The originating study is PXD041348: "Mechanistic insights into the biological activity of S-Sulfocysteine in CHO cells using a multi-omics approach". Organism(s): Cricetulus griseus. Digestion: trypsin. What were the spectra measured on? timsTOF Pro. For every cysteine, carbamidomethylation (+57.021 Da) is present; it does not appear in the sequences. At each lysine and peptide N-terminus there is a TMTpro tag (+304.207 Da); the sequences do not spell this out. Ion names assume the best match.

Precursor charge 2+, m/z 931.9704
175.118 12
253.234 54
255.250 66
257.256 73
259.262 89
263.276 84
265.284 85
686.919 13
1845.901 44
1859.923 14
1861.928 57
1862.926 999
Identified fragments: prec+ at 1862.926, y1+ at 175.118
Shortlist:
  NTQINNTWGPEER (tentative)
Precursor neutral mass: 1861.926 Da